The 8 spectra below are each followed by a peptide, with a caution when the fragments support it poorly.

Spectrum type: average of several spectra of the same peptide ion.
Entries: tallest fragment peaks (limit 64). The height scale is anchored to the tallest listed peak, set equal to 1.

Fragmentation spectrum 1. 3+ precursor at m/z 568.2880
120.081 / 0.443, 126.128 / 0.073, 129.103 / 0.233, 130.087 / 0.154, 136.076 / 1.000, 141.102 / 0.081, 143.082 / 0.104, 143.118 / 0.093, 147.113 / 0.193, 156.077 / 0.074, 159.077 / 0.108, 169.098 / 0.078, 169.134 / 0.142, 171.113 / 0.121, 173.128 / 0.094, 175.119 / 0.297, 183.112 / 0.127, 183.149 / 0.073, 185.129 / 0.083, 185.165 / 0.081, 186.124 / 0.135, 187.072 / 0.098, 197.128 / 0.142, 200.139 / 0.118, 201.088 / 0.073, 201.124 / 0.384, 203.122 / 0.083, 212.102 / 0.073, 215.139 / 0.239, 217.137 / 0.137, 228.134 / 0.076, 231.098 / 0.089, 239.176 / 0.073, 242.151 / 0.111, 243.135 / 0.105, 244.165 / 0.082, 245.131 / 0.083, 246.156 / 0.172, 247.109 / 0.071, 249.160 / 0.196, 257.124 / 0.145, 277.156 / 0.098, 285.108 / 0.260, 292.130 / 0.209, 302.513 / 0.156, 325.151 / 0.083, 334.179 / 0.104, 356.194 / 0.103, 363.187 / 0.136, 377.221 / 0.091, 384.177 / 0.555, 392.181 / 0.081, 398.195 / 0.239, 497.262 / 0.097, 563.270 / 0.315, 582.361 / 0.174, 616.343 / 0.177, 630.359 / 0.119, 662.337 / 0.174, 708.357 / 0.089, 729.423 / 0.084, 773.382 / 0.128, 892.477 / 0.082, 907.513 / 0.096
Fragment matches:
147.11	y1
363.19	y3
563.27	y5
662.34	y6
143.08	b2
257.12	b3
356.19	b4
129.10	y1-H2O
130.09	y1-NH3
Suggested sequence: AANVVEVTEQVAESEK
Est. probability: 0.90
Order not fixed by the main ion series: V5-Q10, A12-E13, S14-E15

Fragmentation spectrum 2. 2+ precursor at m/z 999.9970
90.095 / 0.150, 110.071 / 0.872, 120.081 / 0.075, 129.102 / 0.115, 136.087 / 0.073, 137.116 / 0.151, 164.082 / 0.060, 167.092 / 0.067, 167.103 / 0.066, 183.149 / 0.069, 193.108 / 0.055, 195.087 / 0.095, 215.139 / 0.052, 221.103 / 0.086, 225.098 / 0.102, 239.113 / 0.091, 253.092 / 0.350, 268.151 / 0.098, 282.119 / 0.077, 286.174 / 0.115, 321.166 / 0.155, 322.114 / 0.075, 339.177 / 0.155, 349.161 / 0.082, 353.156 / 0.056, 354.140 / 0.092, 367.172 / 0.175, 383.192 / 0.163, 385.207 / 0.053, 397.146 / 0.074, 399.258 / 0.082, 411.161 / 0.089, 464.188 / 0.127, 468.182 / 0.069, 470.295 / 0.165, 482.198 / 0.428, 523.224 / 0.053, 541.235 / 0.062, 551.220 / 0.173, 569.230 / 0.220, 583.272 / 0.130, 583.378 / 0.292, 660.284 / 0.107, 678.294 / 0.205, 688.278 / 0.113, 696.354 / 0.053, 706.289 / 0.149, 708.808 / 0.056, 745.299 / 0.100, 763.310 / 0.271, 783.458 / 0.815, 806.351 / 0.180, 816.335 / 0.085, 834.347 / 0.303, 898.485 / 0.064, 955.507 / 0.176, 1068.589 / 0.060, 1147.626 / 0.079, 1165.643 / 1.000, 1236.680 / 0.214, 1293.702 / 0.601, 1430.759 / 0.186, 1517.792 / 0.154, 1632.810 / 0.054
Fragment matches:
286.17	y2
399.26	y3
470.30	y4
583.38	y5
783.46	y7
898.49	y8
955.51	y9
1068.59	y10
1165.64	y11
1236.68	y12
1293.70	y13
1430.76	y14
1517.79	y15
1632.81	y16
367.17	b4
482.20	b5
569.23	b6
706.29	b7
763.31	b8
834.35	b9
708.81	b15++
1147.63	y11-H2O
349.16	b4-H2O
464.19	b5-H2O
551.22	b6-H2O
688.28	b7-H2O
745.30	b8-H2O
816.34	b9-H2O
339.18	a4
541.24	a6
678.29	a7
806.35	a9
167.09	internal-HG-CO
195.09	internal-HG
215.14	internal-LT
221.10	internal-TH-H2O
225.10	internal-SH
239.11	internal-TH
253.09	internal-HD
282.12	internal-SHG
353.16	internal-SHGA
354.14	internal-THD
383.19	internal-PLGD
385.21	internal-AEIA
397.15	internal-DSHG
411.16	internal-GTHD
583.27	internal-PLGDAE
110.07	imm H
Suggested sequence: AGTHDSHGAPLGDAEIALTR[Label:13C(6)15N(4)]
Est. probability: 0.99
Order not fixed by the main ion series: A1-H4, A14-E15, T19-R20

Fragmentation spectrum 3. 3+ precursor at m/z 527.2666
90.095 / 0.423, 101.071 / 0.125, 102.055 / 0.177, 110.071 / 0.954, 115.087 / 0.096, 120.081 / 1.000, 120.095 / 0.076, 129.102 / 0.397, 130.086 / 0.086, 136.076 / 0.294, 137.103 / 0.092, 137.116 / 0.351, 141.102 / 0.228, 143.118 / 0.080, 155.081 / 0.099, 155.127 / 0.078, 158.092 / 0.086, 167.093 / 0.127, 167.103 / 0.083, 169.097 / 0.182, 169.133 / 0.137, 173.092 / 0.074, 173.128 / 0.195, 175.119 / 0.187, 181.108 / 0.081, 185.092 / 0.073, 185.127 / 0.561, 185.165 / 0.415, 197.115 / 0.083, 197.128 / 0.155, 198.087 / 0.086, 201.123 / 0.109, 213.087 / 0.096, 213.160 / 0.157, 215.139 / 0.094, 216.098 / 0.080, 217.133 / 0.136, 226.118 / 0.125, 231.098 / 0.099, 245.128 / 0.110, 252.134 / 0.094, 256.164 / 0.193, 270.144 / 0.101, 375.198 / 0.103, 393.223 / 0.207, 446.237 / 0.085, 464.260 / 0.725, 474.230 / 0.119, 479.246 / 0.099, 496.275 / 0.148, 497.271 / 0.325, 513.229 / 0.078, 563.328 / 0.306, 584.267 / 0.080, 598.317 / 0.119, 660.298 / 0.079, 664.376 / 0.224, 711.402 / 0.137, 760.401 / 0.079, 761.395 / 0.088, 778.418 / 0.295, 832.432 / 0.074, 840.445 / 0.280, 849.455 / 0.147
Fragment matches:
185.13	y1
256.16	y2
393.22	y3
197.12	y3++
464.26	y4
563.33	y5
664.38	y6
778.42	y7
849.46	y8
245.13	b2
660.30	b6
760.40	y7-H2O
761.40	y7-NH3
832.43	y8-NH3
217.13	a2
141.10	internal-PA-CO
155.08	internal-AT-H2O
169.10	internal-PA
173.09	internal-AT
173.13	internal-TV-CO
198.09	internal-NT-H2O
201.12	internal-TV
213.09	internal-TE-H2O
216.10	internal-NT
231.10	internal-TE
252.13	internal-PAT-H2O
270.14	internal-PAT
513.23	internal-PATEN
584.27	internal-PATENA
102.06	imm E
110.07	imm H
120.08	imm F
Suggested sequence: FPATENAANTVAHAR[Label:13C(6)15N(4)]
Est. probability: 0.99
Order not fixed by the main ion series: F1-P2, A3-N6

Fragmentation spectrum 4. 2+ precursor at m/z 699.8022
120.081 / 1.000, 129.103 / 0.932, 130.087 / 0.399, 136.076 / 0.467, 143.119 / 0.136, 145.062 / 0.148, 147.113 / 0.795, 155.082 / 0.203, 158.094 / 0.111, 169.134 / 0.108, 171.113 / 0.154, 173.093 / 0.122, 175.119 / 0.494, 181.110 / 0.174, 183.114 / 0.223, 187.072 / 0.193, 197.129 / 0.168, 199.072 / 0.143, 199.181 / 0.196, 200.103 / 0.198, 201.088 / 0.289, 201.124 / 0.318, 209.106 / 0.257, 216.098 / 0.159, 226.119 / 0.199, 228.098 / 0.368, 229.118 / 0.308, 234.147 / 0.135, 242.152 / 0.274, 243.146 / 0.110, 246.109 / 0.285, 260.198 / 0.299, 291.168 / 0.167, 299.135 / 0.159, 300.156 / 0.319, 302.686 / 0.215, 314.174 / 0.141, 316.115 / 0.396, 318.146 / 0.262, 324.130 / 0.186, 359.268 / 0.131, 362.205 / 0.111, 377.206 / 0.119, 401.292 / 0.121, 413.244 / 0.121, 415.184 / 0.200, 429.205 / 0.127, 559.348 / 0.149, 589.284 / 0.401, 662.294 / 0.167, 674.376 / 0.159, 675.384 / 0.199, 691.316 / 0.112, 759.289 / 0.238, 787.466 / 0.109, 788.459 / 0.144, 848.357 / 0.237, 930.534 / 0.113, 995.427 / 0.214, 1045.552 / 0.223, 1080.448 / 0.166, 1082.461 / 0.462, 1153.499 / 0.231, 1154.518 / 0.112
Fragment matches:
147.11	y1
234.15	y2
291.17	y3
362.21	y4
848.36	y8
995.43	y9
1082.46	y10
1153.50	y11
145.06	b2
246.11	b3
759.29	b8
129.10	y1-H2O
130.09	y1-NH3
228.10	b3-H2O
299.14	b4-H2O
216.10	internal-AGS
120.08	imm F
1154.52	y11 M+1
Suggested sequence: SGTASFADMFAGSK with a sodium ion in place of a proton (+21.982 Da); the site is not settled
Est. probability: 0.99

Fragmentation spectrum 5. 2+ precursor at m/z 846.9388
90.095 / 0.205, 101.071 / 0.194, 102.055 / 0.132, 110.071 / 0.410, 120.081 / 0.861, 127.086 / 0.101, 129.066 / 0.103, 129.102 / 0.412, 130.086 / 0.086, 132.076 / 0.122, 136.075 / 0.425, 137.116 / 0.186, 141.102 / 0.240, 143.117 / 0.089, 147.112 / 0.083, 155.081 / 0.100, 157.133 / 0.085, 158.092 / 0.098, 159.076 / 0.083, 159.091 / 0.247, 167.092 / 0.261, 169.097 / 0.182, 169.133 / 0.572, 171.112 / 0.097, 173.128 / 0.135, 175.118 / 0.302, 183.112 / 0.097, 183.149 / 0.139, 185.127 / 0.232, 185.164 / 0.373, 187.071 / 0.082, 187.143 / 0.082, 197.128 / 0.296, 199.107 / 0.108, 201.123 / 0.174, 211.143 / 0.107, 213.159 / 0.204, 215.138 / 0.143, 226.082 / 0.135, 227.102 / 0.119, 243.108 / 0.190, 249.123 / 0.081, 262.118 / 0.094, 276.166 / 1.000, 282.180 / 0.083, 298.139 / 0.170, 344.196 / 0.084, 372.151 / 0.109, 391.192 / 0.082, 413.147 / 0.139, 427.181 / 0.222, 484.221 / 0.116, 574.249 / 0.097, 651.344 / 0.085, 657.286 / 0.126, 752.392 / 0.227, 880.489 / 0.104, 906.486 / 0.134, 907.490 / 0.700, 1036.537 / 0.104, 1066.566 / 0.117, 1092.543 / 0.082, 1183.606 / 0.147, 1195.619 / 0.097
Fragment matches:
175.12	y1
276.17	y2
391.19	y3
651.34	y5
752.39	y6
880.49	y7
1066.57	y8
158.09	y1-NH3
129.10	a1
372.15	internal-NQE
101.07	imm Q
102.06	imm E
120.08	imm F
159.09	imm W
Suggested sequence: [Carbamyl]-LVNQEWKTFLDTR
Est. probability: 0.80
Also possible: LVNQEWK[Carbamyl]TFLDTR (0.20)

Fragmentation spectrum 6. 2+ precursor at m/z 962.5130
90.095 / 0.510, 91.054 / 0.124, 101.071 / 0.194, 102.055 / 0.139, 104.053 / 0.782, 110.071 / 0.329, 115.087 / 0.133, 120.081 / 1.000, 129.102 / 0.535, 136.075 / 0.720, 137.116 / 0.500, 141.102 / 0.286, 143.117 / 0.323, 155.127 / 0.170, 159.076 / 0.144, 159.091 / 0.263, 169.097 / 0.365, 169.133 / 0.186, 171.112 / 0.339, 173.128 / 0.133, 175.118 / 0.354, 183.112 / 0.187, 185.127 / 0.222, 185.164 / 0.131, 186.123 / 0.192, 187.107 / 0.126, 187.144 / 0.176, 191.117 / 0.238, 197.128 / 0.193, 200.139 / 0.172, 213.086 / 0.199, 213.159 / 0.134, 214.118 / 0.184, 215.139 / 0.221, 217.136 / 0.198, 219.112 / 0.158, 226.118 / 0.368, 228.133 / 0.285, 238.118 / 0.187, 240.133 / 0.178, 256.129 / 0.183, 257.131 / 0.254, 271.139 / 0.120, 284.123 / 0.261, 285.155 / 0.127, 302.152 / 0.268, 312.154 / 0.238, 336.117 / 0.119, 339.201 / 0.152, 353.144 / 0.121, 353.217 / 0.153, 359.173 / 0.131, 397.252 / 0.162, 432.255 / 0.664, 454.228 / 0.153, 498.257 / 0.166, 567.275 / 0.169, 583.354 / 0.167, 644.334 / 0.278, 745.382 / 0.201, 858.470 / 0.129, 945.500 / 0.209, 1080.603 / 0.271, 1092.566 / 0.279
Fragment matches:
155.13	y1
397.25	y3
583.35	y5
1080.60	y10
171.11	b2
302.15	b3
137.12	y1-H2O
143.12	a2
102.06	imm E
104.05	imm M
Suggested sequence: GLMLNVTDPASIESVLEK[Label:13C(6)15N(2)]
Est. probability: 0.90
Order not fixed by the main ion series: G1-L2, L4-D8, P9-E13, S14-V15, L16-E17

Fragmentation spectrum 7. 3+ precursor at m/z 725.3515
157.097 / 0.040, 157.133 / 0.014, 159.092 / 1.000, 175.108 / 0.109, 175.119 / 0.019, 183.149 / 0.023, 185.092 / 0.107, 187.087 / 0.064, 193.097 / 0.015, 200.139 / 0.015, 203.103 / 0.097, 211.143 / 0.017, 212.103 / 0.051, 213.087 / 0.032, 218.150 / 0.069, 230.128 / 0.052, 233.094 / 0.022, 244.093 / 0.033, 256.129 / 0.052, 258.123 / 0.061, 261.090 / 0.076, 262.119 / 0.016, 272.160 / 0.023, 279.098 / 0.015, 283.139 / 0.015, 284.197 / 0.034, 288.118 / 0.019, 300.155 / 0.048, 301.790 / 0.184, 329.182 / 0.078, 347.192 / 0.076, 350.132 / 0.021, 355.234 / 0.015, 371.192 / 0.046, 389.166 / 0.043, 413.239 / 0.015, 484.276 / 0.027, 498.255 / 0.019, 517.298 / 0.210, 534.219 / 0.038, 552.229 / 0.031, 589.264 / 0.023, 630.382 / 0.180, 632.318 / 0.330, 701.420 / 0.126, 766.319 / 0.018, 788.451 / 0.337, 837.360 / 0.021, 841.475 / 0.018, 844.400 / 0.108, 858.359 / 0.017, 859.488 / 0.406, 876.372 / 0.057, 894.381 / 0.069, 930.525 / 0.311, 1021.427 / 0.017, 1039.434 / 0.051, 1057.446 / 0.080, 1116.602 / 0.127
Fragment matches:
218.15	y2
347.19	y3
203.10	b2
389.17	b4
552.23	b5
766.32	b7
837.36	b8
894.38	b9
1057.45	b10
200.14	y2-H2O
329.18	y3-H2O
632.32	y11-NH3++
185.09	b2-H2O
256.13	b3-H2O
534.22	b5-H2O
876.37	b9-H2O
1039.43	b10-H2O
175.11	a2
230.13	internal-WA-CO
244.09	internal-DAG
258.12	internal-WA
272.16	internal-SAI
279.10	internal-DY
288.12	internal-TAD
350.13	internal-ADY
159.09	imm W
Suggested sequence: TTADYVDAGYWAASAIK[Carbamyl]EAK
Est. probability: 0.90
Order not fixed by the main ion series: A3-D4, V6-D7, W11-K17, A19-K20

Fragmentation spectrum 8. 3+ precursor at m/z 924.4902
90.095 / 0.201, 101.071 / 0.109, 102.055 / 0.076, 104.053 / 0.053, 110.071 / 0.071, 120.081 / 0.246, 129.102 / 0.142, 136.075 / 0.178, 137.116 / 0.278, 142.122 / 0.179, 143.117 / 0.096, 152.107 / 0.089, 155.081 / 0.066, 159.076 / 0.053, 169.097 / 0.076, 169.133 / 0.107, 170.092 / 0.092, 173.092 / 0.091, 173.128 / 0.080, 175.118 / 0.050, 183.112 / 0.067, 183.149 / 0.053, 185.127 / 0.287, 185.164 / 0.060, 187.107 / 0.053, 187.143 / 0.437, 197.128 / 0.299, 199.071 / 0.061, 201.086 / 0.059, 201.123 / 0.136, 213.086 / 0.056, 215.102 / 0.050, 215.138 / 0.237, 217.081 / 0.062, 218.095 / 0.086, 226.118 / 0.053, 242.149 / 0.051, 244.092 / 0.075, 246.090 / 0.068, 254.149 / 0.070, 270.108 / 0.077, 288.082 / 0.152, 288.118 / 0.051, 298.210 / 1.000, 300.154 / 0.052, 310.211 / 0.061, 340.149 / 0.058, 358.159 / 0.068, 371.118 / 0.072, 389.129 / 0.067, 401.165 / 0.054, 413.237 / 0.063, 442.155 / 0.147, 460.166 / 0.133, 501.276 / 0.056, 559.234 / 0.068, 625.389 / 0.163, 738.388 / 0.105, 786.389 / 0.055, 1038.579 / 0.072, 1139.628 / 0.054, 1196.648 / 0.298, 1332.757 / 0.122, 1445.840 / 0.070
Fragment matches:
215.14	b2
786.39	b8
159.08	y1-NH3
197.13	b2-H2O
310.21	b3-H2O
187.14	a2
102.06	imm E
Suggested sequence: LTLNGDTAVELDVLK[Deamidated]GTLGQ[Deamidated]DVIDIR[Deamidated]
Est. probability: 0.30
Also possible: LTLN[Deamidated]GDTAVELDVLK[Deamidated]GTLGQDVIDIR[Deamidated] (0.25); none of these (0.45)

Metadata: Organism of origin: Escherichia coli. Fragmented by HCD.